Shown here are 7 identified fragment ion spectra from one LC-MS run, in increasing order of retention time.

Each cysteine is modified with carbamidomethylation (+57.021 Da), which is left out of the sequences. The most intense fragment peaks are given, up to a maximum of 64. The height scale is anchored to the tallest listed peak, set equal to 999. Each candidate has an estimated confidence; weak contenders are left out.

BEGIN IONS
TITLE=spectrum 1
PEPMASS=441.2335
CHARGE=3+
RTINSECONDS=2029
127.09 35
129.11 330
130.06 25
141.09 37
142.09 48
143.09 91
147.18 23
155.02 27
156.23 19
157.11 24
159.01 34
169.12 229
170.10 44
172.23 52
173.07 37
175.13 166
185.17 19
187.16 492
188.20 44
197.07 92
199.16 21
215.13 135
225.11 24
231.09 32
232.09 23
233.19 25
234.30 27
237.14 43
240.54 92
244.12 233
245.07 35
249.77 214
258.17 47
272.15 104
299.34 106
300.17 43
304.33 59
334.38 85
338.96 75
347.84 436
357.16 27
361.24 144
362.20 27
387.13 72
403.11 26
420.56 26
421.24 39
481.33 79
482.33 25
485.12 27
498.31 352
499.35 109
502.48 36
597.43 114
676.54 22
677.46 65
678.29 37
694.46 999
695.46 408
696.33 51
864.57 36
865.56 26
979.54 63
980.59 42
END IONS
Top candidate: GADVDGIPVHSVR, 99%
Backbone bonds with an ion: 10 of 12; Protein match: 4-hydroxy-tetrahydrodipicolinate reductase (dapB, A0QVR3); Residues whose order the peaks leave open: G1-A2, S11-V12
Matched peaks:
129.11: b(2)
157.11: y(1)-H2O
175.13: y(1)
244.12: b(3)
258.17: b(6)++
299.34: y(5)++
347.84: y(6)++
361.24: y(3)
362.20: y(3) 13C
498.31: y(4)
499.35: y(4) 13C
597.43: y(5) or y(11)++
694.46: y(6)
695.46: y(6) 13C
864.57: y(8)
865.56: y(8) 13C
979.54: y(9)
980.59: y(9) 13C

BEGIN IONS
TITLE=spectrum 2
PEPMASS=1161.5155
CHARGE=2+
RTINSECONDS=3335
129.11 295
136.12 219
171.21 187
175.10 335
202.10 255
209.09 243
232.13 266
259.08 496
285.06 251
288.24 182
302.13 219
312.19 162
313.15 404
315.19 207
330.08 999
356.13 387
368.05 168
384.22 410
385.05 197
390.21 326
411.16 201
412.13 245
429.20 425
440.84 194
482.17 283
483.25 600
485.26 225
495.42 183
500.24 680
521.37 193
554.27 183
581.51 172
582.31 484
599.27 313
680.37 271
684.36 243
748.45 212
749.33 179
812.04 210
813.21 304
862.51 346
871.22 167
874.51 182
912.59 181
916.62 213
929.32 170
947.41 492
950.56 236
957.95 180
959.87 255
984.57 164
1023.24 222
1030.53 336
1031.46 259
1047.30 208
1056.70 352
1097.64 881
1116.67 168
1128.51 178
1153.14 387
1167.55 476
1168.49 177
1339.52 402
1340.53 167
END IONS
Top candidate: NSGAVAVVEGVGDHGCEYMTGGR, 99%
Backbone bonds with an ion: 15 of 22; Residues whose order the peaks leave open: N1-S2, V8-E9, G10-V11, G12-D13, G15-E17, T20-G21
Matched peaks:
136.12: Imm-Y
175.10: y(1)
202.10: b(2)
232.13: y(2)
259.08: b(3)
302.13: a(4)
312.19: b(4)-H2O
313.15: b(4)-NH3
330.08: b(4)
390.21: y(4)
411.16: b(5)-H2O
412.13: b(5)-NH3
429.20: b(5)
482.17: b(6)-H2O
483.25: b(6)-NH3
500.24: b(6)
521.37: y(5)
582.31: b(7)-NH3
599.27: b(7)
680.37: b(8)-H2O
684.36: y(6)
748.45: y(14)++
813.21: y(7) or y(15)++
862.51: y(16)++
947.41: y(18)++
1030.53: y(9)
1031.46: y(9) 13C
1167.55: y(10)
1168.49: y(10) 13C
1339.52: y(12)
1340.53: y(12) 13C

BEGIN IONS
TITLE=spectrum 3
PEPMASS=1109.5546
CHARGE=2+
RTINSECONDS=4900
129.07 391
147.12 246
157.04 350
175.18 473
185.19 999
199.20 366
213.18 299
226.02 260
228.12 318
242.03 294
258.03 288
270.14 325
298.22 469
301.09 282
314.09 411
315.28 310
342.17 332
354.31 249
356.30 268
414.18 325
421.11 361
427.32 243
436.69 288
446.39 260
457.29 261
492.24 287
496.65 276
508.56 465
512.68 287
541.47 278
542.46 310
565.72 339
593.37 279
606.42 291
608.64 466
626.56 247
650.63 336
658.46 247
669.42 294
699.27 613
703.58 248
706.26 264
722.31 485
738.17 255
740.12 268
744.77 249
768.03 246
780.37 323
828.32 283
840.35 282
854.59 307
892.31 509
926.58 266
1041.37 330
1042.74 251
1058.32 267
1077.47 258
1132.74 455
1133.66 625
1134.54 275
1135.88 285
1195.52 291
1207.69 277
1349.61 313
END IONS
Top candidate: LAILDQQSSELQAVEGDM(ox)VR, 90%
Backbone bonds with an ion: 9 of 19; Residues whose order the peaks leave open: L1-A2, L4-S8, S9-E10, L11-Q12, A13-V14, G16-D17, M18-V19
Matched peaks:
157.04: a(2) or y(1)-H2O
175.18: y(1)
185.19: b(2)
270.14: a(3)
298.22: b(3)
421.11: y(3)
593.37: y(5)
722.31: y(6)
892.31: y(8)
1133.66: y(10)
1134.54: y(10) 13C
1349.61: y(12)

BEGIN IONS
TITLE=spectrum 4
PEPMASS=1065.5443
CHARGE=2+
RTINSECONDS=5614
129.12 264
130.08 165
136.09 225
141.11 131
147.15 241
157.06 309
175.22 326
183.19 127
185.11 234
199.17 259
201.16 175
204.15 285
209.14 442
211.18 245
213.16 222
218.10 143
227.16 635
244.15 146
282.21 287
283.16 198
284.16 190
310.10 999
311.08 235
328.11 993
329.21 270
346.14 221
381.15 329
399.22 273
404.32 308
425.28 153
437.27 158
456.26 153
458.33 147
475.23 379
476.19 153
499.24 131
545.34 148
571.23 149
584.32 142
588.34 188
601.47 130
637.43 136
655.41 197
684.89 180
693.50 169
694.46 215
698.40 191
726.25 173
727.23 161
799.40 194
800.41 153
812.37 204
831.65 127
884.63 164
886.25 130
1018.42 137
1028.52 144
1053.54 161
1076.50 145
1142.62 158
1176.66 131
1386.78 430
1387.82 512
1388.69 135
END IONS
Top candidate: (ac)-TTTPETAPLTQEETIASLGK, 90%
Backbone bonds with an ion: 8 of 19; Protein match: FeS assembly protein SufB (sufB, A0QWZ9); Residues whose order the peaks leave open: T1-T3, P4-A7, P8-L9, T10-T14, S17-L18
Matched peaks:
129.12: y(1)-H2O
147.15: y(1)
204.15: y(2)
227.16: b(2)-H2O
328.11: b(3)-H2O
346.14: b(3)
404.32: y(4)
425.28: b(4)-H2O
458.33: y(5)-NH3
475.23: y(5)
476.19: y(5) 13C
588.34: y(6)
655.41: b(6)-H2O
726.25: b(7)-H2O
1176.66: y(11)
1386.78: y(13)

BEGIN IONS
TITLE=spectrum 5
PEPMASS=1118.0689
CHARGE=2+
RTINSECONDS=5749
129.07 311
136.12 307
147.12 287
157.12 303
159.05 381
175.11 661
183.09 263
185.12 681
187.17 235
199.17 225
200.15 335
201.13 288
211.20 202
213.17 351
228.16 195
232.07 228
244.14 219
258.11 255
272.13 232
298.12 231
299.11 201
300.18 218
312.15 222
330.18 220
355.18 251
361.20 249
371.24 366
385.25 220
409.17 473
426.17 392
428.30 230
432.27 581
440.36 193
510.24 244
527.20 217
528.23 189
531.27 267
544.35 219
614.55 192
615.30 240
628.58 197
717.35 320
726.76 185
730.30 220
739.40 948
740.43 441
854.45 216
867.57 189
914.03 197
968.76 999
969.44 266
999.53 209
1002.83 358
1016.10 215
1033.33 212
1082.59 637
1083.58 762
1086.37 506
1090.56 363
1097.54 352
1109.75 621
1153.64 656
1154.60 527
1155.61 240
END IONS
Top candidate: IGEARPDWLDWAQLSAPGPR, 90%
Backbone bonds with an ion: 8 of 19; Protein match: Acetoacetyl-CoA synthase (MSMEG_6024, A0R511); Residues whose order the peaks leave open: I1-G2, P6-D7, W8-D10, W11-A16, P17-P19
Matched peaks:
157.12: y(1)-H2O
159.05: Imm-W
175.11: y(1)
272.13: a(3) or y(2)
300.18: b(3)
312.15: y(3)-NH3
371.24: b(4)
426.17: y(4)
510.24: b(5)-NH3
527.20: b(5)
739.40: b(7)
740.43: b(7) 13C
968.76: y(17)++
1033.33: y(18)++
1082.59: y(10)
1153.64: b(10)
1154.60: b(10) 13C

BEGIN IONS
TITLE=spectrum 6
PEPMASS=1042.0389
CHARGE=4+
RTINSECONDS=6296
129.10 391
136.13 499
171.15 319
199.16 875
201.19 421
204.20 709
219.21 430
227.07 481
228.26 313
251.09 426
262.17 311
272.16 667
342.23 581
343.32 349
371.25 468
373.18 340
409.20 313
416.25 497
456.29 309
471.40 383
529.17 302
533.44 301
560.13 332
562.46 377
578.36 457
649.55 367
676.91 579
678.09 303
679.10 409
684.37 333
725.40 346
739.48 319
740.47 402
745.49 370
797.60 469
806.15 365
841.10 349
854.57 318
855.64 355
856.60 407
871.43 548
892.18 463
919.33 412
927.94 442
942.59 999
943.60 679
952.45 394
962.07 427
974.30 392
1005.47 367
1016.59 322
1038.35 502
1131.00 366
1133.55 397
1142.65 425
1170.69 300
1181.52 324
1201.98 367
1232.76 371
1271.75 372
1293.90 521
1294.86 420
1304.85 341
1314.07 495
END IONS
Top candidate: LLDEYADVIHLPVDIVVADKFAADAEAETVAADRIPDGK, 90%
Backbone bonds with an ion: 11 of 38; Protein match: Phosphoglycerate kinase (pgk, A0QWW3); Residues whose order the peaks leave open: L1-D3, E4-D14, I15-V17, A18-D19, F21-A27, T29-V30, A32-I35, P36-D37, G38-K39
Matched peaks:
129.10: y(1)-H2O
136.13: Imm-Y
199.16: a(2)
204.20: y(2)
342.23: b(3)
416.25: y(4)
797.60: b(14)++
871.43: y(8)
942.59: y(9)
943.60: y(9) 13C
974.30: y(19)++
1038.35: y(20)++
1131.00: y(22)++
1142.65: y(11)
1271.75: y(12)

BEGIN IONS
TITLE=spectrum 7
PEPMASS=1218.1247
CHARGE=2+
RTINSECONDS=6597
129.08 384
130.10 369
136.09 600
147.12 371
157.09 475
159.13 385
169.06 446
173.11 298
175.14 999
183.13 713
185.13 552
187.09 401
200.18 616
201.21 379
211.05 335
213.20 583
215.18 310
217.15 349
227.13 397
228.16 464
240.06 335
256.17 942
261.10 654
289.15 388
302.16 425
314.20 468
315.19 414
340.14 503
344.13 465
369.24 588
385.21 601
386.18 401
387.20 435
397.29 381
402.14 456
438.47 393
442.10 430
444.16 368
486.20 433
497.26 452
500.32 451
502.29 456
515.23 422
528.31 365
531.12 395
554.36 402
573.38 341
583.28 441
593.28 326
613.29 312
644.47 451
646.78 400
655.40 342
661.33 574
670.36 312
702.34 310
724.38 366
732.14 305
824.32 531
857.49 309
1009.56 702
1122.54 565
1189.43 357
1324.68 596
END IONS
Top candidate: AIALQMEQIISDIGQYGAMLNR, 99%
Backbone bonds with an ion: 12 of 21; Protein match: Alanine and proline rich protein (MSMEG_0368, A0QPE3); Residues whose order the peaks leave open: A1-I2, M6-I10, S11-D12, G14-Q15, G17-M19
Matched peaks:
136.09: Imm-Y
157.09: a(2) or y(1)-H2O
175.14: y(1)
185.13: b(2)
228.16: a(3)
256.17: b(3)
289.15: y(2)
369.24: b(4)
402.14: y(3)
497.26: b(5)
515.23: y(4)-H2O
661.33: y(6)
824.32: y(7)
1009.56: y(9)
1122.54: y(10)
1324.68: y(12)

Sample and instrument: The sample was taken from Mycolicibacterium smegmatis. Recorded for this sample: material: whole cells; medium: Middlebrook 7H9; time: mid-exponential phase (OD600 0.8); genotype: wild type. Cleaved with trypsin. Instrument of acquisition: Orbitrap Fusion. Fragment tolerance: 0.5 m/z.